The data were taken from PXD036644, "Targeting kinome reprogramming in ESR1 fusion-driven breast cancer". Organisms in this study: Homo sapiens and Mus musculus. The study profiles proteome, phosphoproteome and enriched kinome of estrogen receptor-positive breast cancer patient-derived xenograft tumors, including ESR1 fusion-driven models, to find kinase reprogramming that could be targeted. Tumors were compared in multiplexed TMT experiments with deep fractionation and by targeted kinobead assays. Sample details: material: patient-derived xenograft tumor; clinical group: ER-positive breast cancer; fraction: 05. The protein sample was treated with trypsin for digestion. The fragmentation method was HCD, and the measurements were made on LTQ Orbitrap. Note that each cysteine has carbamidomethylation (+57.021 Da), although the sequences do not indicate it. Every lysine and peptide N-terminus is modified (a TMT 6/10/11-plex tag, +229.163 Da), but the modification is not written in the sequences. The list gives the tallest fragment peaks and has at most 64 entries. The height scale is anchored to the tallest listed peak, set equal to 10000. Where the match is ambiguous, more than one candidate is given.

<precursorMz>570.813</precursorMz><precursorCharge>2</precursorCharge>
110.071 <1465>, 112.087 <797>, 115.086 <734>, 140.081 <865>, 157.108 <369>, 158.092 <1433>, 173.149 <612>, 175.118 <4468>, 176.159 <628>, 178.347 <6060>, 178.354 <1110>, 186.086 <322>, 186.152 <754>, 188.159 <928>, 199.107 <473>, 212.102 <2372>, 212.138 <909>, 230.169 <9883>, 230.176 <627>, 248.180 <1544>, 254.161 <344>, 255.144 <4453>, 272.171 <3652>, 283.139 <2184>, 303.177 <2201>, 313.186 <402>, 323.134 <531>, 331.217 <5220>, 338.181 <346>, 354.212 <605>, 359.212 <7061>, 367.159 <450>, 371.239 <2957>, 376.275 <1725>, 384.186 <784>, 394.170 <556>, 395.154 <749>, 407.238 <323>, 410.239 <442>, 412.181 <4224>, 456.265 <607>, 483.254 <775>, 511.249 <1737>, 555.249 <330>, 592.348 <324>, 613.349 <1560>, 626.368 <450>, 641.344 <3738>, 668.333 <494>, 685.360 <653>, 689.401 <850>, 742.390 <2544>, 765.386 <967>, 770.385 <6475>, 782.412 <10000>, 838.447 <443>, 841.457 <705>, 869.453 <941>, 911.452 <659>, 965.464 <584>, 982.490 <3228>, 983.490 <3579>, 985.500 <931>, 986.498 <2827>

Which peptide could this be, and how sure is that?
EPNAEVPR (prob. 0.99)

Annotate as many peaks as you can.
112.09 [Imm-R-NH3]; 157.11 [y1-H2O]; 158.09 [y1-NH3]; 175.12 [y1]; 186.09 [internal NA]; 212.10 [internal PN]; 230.17 [whole tag]; 254.16 [y2-H2O]; 255.14 [y2-NH3]; 272.17 [y2]; 283.14 [internal PNA]; 331.22 [a1]; 354.21 [y3-NH3]; 359.21 [b1]; 371.24 [y3]; 412.18 [internal PNAE]; 456.27 [b2]; 483.25 [y4-NH3]; 511.25 [internal PNAEV]; 613.35 [a4]; 641.34 [b4]; 668.33 [y6-NH3]; 685.36 [y6]; 742.39 [a5]; 765.39 [y7-NH3]; 770.39 [b5]; 782.41 [y7]; 841.46 [a6]; 869.45 [b6]